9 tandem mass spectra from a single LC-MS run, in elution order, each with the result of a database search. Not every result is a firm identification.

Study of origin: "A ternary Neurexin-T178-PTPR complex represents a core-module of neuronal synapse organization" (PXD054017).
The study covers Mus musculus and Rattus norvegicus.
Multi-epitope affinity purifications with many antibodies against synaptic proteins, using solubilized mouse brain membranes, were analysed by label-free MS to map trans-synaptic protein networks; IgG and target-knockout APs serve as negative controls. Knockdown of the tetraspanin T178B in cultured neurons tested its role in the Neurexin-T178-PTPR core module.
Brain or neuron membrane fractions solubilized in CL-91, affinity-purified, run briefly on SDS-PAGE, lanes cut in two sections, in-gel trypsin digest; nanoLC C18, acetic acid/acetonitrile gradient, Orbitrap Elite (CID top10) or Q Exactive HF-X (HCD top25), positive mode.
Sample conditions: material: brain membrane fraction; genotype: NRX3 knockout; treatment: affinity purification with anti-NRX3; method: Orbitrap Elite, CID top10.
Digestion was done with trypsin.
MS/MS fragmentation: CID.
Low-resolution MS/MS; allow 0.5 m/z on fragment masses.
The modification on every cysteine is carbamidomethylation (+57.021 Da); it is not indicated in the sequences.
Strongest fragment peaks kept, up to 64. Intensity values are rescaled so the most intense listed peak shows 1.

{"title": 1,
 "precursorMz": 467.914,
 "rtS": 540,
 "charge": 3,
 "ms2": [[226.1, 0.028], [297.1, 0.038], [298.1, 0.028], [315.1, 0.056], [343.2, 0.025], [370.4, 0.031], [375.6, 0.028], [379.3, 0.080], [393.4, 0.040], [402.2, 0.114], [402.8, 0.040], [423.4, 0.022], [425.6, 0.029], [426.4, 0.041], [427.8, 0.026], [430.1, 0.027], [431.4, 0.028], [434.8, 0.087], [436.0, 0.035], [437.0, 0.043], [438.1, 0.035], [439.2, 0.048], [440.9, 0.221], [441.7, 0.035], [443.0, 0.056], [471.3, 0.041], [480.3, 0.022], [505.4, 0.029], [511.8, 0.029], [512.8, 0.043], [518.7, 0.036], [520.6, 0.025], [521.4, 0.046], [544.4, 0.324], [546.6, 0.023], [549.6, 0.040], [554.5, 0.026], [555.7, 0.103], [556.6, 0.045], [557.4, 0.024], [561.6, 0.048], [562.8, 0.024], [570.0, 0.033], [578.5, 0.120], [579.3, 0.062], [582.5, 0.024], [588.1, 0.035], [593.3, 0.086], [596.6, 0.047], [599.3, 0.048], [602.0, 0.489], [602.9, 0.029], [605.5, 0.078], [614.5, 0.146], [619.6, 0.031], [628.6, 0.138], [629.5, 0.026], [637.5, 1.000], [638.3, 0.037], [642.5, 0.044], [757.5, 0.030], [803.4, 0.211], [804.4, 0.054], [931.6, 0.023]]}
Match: KADGVKPQTNS(+27.99)TK (35%) or KADGVKPQT(+27.99)NSTK (30%) or KADGVKPQTNST(+27.99)K (20%)
The fragments leave the site open.
Peak labels under the best match: b3 at 315.1, y7^2+ at 402.2, b5 at 471.3, y10^2+ at 544.4, y11-NH3^2+ or y11-H2O^2+ at 593.3, b6 at 599.3, y11^2+ at 602.0, b12^2+ or y12-H2O^2+ at 628.6, y12^2+ at 637.5, y7 at 803.4, y7 isotope at 804.4, y8 at 931.6

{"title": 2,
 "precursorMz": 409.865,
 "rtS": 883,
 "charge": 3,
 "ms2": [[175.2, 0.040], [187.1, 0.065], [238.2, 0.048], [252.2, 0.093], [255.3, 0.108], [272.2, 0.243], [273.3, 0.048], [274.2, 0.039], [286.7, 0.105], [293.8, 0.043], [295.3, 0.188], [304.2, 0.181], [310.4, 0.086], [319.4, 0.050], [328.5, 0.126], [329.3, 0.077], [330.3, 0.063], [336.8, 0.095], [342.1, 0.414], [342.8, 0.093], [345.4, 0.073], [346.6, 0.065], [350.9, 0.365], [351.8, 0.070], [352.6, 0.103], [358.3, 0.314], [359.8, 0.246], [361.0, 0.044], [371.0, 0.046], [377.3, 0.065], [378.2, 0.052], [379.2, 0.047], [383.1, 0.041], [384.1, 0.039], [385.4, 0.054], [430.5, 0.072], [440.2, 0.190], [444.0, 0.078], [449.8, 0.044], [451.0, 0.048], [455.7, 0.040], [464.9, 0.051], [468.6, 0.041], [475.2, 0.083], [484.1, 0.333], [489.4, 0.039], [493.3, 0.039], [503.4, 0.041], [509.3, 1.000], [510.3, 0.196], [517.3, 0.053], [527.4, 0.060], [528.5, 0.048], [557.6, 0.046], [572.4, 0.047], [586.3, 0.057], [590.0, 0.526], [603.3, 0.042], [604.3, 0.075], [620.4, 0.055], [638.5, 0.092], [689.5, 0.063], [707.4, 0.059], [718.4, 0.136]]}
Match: no peptide assigned

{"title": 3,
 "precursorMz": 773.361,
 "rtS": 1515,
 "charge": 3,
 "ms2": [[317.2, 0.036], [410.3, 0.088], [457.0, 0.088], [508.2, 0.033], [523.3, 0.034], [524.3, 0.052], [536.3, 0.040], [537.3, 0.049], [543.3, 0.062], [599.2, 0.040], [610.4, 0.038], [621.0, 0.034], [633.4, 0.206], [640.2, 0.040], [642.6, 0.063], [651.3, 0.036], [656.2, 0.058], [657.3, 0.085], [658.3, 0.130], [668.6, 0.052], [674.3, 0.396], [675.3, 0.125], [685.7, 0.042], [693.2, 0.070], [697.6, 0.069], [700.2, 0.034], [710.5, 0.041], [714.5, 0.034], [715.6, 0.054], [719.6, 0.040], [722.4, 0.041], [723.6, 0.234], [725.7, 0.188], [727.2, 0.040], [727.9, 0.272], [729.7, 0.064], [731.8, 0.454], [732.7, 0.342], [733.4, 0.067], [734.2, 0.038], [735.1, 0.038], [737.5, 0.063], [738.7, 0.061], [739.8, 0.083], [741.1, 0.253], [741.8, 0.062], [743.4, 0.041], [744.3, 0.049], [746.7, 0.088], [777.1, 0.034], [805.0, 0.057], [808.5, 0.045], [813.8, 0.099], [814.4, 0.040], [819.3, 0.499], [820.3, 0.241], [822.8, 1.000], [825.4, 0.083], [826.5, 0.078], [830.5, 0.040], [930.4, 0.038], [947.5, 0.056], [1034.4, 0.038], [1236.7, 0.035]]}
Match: KNDTSQPPTLN(+0.98)SSQPANSTDSK (90%)
Peak labels: y8^2+ at 410.3, y5 at 537.3, y6-H2O at 633.4, y6 at 651.3, b6-NH3 at 657.3, b6 at 674.3, y7 at 722.4, y14^2+ at 725.7, y8 at 819.3, y8 isotope at 820.3, y16^2+ at 822.8, b16-H2O^2+ at 825.4, y9 at 947.5, y12 at 1236.7

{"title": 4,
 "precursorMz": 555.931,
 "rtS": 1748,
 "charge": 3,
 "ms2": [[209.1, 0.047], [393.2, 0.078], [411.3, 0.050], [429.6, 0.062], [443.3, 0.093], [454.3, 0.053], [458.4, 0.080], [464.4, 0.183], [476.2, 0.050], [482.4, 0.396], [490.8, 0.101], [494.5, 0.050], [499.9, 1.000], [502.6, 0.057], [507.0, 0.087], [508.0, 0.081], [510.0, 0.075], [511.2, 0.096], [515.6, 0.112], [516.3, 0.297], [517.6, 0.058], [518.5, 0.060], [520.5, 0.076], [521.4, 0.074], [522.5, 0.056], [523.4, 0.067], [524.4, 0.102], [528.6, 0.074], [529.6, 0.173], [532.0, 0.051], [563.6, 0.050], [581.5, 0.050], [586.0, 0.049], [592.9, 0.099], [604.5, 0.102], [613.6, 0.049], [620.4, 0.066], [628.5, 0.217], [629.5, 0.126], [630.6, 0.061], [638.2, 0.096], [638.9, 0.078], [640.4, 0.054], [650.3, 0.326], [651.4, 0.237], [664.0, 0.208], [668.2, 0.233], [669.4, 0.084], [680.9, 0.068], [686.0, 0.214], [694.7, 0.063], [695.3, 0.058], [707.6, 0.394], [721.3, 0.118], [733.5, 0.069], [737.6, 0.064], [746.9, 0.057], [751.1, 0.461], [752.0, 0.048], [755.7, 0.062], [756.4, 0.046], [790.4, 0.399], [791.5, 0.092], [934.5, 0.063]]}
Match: (+27.99)-HSSAAADAHGEGSSLLK (70%) or HS(+27.99)SAAADAHGEGSSLLK (10%)
The fragments leave the site open.
Peak labels under the best match: b4-H2O at 393.2, b4 at 411.3, y4-NH3 or y14^3+ at 443.3, b10-H2O^2+ at 458.4, y9^2+ or b5-H2O at 464.4, b5 at 482.4, y10-H2O^2+ at 490.8, y10^2+ at 499.9, b11^2+ at 532.0, y12^2+ at 592.9, y6 at 604.5, y13^2+ at 628.5, b14-H2O^2+ at 638.2, b7-H2O at 650.3, y14^2+ at 664.0, b7 at 668.2, b7 isotope at 669.4, y15^2+ at 707.6, b8-H2O at 721.3, y7 at 733.5, y16^2+ at 751.1, y8 at 790.4, y8 isotope at 791.5

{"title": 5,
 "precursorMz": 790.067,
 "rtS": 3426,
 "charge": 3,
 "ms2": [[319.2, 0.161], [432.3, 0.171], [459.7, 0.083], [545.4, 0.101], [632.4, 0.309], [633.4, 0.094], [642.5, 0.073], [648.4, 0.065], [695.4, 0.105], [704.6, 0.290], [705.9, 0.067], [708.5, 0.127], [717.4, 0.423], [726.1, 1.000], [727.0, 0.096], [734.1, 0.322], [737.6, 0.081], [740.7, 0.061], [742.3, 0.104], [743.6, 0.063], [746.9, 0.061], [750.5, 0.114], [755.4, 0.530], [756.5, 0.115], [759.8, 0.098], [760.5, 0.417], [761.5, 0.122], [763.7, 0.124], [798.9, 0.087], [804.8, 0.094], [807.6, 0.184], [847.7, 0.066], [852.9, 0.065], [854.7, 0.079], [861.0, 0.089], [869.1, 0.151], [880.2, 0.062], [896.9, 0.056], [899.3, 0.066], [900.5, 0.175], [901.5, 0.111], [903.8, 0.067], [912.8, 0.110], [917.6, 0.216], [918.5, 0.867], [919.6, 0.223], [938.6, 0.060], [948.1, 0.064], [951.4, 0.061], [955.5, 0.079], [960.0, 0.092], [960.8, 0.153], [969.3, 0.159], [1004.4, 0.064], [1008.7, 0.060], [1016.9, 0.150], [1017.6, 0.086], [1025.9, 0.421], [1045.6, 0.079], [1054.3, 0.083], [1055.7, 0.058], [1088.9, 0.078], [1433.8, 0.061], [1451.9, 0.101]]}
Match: ERPTSAIYPSDSFR(+0.98)QSLLGSR (90%)
Peak labels: y3 at 319.2, y4 at 432.3, b8^2+ or y8^2+ at 459.7, y5 at 545.4, y6 at 632.4, y6 isotope at 633.4, b6 at 642.5, y19^3+ at 695.4, y13^2+ at 726.1, b7 at 755.4, b7 isotope at 756.5, y7 at 760.5, y7 isotope at 761.5, y14-NH3^2+ or y14-H2O^2+ at 798.9, b14^2+ at 804.8, y14^2+ at 807.6, b15^2+ at 869.1, b8-H2O or y8-NH3 at 900.5, b16^2+ at 912.8, y8 at 917.6, b8 at 918.5, b8 isotope at 919.6, b17-H2O^2+ at 960.0, b17^2+ at 969.3, b18^2+ at 1025.9, b19^2+ at 1054.3

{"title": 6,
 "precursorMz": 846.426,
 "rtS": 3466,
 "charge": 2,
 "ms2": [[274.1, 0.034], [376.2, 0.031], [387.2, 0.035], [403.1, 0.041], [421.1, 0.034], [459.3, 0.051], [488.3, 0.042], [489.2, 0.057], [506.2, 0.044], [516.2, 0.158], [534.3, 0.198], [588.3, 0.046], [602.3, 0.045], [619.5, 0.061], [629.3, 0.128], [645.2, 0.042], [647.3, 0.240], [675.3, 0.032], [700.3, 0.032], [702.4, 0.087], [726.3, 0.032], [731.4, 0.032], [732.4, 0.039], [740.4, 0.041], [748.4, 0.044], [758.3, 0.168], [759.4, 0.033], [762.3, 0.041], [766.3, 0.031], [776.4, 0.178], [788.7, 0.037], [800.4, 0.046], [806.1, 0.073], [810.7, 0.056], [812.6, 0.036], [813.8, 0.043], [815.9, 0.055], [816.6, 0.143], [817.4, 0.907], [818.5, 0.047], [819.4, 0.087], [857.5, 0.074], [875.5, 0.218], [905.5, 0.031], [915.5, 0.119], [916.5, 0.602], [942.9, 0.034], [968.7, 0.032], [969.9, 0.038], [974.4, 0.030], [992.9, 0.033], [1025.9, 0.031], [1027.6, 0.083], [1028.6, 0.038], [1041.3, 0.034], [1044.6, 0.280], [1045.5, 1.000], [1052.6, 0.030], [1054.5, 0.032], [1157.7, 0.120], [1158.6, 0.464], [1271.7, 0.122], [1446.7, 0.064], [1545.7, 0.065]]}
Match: TGDFLIEVN(+0.98)NENVVK (85%) or TGDFLIEVNN(+0.98)ENVVK (15%)
The fragments leave the site open.
Peak labels under the best match: b3 at 274.1, b4-H2O at 403.1, b4 at 421.1, y4 at 459.3, a5 at 506.2, b5-H2O at 516.2, b5 at 534.3, y5 at 588.3, a6 at 619.5, b6-H2O at 629.3, b6 at 647.3, y6 at 702.4, a7 at 748.4, b7-H2O at 758.3, b7-H2O isotope at 759.4, b7 at 776.4, y7-NH3 at 800.4, y7 at 817.4, y7 isotope at 818.5, b8-H2O at 857.5, b8 at 875.5, y8 at 916.5, y9-H2O at 1027.6, y9-H2O isotope at 1028.6, y9 at 1045.5, y10 at 1158.6, y11 at 1271.7, b13 at 1446.7, b14 at 1545.7

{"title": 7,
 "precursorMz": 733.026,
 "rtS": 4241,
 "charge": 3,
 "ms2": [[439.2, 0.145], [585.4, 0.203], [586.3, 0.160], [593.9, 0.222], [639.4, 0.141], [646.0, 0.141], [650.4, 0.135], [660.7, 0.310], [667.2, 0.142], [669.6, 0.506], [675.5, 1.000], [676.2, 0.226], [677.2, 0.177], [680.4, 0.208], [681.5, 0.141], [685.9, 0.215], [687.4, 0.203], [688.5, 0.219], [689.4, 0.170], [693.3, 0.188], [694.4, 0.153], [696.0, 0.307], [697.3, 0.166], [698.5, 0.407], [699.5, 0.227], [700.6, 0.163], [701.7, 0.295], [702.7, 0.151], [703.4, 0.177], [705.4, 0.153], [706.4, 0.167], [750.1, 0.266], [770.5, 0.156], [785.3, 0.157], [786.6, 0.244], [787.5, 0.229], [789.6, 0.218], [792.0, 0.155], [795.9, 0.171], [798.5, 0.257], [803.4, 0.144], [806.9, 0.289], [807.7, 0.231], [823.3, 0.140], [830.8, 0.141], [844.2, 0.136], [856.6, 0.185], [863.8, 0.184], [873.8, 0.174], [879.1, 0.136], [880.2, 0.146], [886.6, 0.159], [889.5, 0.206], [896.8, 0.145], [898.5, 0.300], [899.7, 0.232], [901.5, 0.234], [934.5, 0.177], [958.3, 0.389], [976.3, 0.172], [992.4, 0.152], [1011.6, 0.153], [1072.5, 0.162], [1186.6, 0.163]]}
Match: ITEQLIEAINNGDFEAYT(+27.99)K (85%)
Peak labels: y3 at 439.2, b5 at 585.4, y10^2+ at 593.9, y5 at 639.4, y11^2+ at 650.4, y12^2+ at 685.9, b6 at 698.5, b6 isotope at 699.5, b13^2+ at 706.4, y14^2+ at 806.9, b16^2+ at 880.2, b8 at 898.5, y7 at 901.5, y8 at 958.3, b9 at 1011.6, y9 at 1072.5, y10 at 1186.6

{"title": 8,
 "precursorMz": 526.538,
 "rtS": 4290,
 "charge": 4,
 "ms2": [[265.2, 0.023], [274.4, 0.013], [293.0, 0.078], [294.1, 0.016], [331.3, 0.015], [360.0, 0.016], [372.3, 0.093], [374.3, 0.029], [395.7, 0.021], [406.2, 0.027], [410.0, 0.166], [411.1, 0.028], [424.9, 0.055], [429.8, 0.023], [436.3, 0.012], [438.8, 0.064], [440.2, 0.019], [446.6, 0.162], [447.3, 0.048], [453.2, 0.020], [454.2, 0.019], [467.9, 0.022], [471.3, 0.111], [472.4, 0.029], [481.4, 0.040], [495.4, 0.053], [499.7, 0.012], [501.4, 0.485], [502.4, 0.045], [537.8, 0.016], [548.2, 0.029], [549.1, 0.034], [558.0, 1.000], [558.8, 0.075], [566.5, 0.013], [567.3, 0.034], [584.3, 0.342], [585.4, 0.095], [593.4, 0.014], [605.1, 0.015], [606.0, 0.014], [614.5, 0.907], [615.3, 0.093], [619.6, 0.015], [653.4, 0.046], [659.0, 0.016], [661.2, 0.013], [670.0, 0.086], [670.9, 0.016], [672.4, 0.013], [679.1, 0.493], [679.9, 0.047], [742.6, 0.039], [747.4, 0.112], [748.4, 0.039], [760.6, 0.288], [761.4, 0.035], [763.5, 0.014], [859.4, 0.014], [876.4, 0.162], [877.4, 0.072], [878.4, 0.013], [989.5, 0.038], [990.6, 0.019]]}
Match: KQDVIYELIQT(-18.01)ELHHVR (70%) or KQDVIYELIQTE(-18.01)LHHVR (10%)
The fragments leave the site open.
Peak labels under the best match: b3 at 372.3, b6^2+ at 374.3, y6^2+ at 395.7, y10^3+ at 410.0, b7^2+ at 438.8, b4 at 471.3, b4 isotope at 472.4, b8^2+ at 495.4, y8^2+ at 501.4, y9^2+ at 558.0, b5-NH3 at 567.3, b5 at 584.3, b5 isotope at 585.4, y10^2+ at 614.5, y11-H2O^2+ at 670.0, y11^2+ at 679.1, b6 at 747.4, b6 isotope at 748.4, y12^2+ at 760.6, b7 at 876.4, b7 isotope at 877.4, b8 at 989.5, b8 isotope at 990.6

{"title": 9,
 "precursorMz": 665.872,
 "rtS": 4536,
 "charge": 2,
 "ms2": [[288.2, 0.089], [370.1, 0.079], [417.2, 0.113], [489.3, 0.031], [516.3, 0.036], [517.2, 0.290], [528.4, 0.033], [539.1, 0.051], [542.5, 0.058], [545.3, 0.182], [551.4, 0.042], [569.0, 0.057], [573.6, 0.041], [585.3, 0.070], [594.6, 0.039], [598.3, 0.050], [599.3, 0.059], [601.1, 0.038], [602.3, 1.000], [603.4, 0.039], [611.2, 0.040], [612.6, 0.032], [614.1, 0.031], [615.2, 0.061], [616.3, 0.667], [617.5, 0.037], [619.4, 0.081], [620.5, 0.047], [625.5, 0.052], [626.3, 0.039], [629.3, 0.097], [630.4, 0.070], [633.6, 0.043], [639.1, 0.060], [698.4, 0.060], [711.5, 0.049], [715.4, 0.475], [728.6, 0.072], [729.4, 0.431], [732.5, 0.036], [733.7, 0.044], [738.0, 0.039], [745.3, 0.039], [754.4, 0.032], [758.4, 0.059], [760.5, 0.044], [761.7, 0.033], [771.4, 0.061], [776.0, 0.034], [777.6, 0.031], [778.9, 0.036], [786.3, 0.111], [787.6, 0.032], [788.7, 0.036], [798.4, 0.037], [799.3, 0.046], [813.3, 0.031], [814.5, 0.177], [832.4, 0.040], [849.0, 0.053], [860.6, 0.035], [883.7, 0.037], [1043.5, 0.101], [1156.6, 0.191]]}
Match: (+27.99)-LLDFVLGQEIR (90%)
Peak labels: y2 at 288.2, b3 at 370.1, y3 at 417.2, a4 at 489.3, b4 at 517.2, y4 at 545.3, y5-NH3 at 585.3, b5-H2O at 598.3, y5 at 602.3, y5 isotope at 603.4, b5 at 616.3, y6-NH3 at 698.4, y6 at 715.4, b6 at 729.4, b7 at 786.3, y7 at 814.5, b9 at 1043.5, b10 at 1156.6